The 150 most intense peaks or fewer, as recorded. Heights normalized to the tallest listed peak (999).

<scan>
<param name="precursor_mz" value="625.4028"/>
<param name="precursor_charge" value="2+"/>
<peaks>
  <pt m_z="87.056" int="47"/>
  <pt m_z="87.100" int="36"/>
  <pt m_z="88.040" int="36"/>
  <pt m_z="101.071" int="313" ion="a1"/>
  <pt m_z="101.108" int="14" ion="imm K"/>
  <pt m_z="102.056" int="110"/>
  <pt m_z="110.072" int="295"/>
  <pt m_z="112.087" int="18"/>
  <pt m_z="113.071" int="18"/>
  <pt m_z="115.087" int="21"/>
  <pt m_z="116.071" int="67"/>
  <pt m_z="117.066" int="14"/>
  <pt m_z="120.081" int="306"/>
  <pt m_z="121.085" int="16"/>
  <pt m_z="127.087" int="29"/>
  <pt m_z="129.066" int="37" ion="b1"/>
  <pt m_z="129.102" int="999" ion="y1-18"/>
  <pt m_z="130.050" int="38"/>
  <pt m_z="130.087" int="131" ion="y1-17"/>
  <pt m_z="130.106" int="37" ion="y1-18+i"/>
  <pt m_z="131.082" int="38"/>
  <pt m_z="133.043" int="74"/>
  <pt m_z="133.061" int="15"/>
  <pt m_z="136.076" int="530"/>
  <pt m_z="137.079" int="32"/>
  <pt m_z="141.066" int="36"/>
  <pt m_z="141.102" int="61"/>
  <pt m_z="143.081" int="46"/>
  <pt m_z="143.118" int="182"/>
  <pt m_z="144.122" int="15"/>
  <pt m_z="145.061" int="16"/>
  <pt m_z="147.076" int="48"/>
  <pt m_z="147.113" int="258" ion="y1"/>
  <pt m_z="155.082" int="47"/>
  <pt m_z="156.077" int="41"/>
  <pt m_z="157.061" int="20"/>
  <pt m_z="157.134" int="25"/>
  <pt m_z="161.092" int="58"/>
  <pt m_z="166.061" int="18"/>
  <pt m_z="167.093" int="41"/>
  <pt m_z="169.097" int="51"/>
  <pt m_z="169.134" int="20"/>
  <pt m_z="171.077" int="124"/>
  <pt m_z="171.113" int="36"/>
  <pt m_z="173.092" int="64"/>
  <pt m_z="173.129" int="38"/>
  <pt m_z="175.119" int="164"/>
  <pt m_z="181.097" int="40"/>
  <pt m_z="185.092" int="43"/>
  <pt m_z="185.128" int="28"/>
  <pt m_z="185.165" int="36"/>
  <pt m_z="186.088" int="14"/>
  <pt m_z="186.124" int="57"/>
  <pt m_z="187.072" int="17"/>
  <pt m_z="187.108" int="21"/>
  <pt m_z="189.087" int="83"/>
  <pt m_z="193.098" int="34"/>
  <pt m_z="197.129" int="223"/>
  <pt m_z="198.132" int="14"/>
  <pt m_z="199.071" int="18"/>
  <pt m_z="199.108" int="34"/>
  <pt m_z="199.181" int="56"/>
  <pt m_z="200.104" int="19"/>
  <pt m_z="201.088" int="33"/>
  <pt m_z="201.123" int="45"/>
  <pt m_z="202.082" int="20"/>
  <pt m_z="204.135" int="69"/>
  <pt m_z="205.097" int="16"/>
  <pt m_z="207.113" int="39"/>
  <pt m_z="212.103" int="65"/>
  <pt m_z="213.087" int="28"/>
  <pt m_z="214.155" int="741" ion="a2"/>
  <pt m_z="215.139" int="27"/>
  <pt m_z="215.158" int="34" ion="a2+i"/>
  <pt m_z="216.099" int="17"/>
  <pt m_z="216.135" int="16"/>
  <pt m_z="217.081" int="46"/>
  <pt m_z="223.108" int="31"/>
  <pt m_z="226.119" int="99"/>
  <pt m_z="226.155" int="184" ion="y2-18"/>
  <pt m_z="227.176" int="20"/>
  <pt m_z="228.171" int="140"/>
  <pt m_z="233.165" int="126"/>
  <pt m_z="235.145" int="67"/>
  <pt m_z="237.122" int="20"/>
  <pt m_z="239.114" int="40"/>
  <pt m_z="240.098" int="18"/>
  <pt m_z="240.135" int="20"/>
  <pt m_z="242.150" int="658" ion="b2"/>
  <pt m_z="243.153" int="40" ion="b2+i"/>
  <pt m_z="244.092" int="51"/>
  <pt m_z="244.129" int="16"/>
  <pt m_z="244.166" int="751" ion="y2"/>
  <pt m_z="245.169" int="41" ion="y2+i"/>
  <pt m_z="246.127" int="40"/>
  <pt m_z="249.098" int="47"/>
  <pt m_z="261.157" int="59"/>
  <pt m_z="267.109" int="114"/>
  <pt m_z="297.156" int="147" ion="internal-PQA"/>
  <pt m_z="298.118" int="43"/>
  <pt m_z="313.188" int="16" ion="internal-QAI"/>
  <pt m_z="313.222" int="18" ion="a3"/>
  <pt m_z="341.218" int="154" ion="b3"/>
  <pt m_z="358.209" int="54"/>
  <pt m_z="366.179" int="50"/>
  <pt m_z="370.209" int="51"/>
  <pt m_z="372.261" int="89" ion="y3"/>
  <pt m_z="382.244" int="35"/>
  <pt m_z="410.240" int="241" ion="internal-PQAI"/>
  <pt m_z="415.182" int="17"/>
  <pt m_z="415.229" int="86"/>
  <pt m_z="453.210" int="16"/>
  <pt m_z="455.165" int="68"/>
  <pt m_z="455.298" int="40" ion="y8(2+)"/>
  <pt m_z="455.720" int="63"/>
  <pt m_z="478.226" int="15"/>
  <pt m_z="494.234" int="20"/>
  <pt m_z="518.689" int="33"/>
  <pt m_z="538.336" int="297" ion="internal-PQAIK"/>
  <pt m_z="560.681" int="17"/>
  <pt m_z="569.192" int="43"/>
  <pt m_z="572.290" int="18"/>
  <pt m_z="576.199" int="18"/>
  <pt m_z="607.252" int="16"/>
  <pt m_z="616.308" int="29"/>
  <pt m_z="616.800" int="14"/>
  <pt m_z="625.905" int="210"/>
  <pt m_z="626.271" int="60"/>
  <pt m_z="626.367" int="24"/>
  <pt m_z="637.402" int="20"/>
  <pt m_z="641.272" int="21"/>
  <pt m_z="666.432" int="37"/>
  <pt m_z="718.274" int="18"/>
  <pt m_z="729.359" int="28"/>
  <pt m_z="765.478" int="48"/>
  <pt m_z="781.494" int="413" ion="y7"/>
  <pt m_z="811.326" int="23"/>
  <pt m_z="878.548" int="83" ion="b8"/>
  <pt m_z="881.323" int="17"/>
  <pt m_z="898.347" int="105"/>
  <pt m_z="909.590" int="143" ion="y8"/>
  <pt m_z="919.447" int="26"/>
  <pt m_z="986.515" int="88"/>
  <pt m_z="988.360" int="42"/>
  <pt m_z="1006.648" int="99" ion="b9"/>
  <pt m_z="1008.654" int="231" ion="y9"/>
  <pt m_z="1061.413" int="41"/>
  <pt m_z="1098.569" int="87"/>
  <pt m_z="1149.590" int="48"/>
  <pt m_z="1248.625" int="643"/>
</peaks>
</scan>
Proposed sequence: (+57.02)-ALVKPQAIKPK - 80%

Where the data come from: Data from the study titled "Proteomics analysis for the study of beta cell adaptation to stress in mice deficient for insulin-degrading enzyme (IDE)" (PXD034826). Organism(s): Mus musculus. Sample conditions: strain: NOD; material: pancreatic islets. The protease here was trypsin. Measured on timsTOF. Note that fragments of known charge are reported as if singly charged.